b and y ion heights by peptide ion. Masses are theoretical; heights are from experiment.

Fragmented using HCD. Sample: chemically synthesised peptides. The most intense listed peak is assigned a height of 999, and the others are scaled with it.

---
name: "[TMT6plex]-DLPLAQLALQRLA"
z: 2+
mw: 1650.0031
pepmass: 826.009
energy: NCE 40
MZ: [203.139, 345.197, 359.240, 458.281, 487.299, 555.334, 600.383, 668.418, 671.420, 724.943, 739.455, 781.485, 784.504, 867.514, 912.562, 980.598, 983.600, 1051.635, 1096.684, 1164.719, 1193.736, 1292.778, 1306.821]
intensity: [20, 999, 40, 290, 40, 70, 40, 210, 60, 40, 140, 20, 60, 190, 60, 70, 80, 70, 50, 20, 350, 10, 210]
assignment: ["y2", "b1", "y3", "b2", "y4", "b3", "y5", "b4", "y6", "b11^2", "b5", "b12^2", "y7", "b6", "y8", "b7", "y9", "b8", "y10", "b9", "y11", "b10", "y12"]

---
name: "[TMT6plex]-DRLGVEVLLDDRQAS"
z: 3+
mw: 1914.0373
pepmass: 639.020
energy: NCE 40
MZ: [106.050, 177.087, 251.153, 307.695, 336.206, 345.197, 385.740, 450.261, 461.247, 499.795, 501.298, 556.337, 576.274, 612.879, 670.393, 671.404, 691.301, 727.906, 770.472, 785.931, 804.385, 805.957, 899.515, 917.469, 998.583, 1016.537, 1111.667, 1145.580, 1301.670]
intensity: [90, 60, 210, 30, 130, 170, 90, 999, 559, 490, 40, 559, 959, 170, 470, 200, 300, 240, 40, 50, 300, 30, 200, 220, 90, 130, 60, 40, 30]
assignment: ["y1", "y2", "b2^2", "b3^2", "b4^2", "b1", "b5^2", "b6^2", "y4", "b7^2", "b2", "b8^2", "y5", "b9^2", "b10^2", "b4", "y6", "b11^2", "b5", "y14^2", "y7", "b12^2", "b6", "y8", "b7", "y9", "b8", "y10", "y12"]

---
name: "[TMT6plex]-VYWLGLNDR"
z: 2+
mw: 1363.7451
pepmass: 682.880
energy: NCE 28
MZ: [175.119, 290.146, 329.239, 404.189, 492.302, 574.294, 678.381, 687.378, 791.465, 848.487, 873.458, 961.571, 1036.521, 1075.614, 1190.641]
intensity: [999, 30, 839, 30, 280, 160, 180, 150, 200, 130, 150, 90, 360, 30, 310]
assignment: ["y1", "y2", "b1", "y3", "b2", "y5", "b3", "y6", "b4", "b5", "y7", "b6", "y8", "b7", "b8"]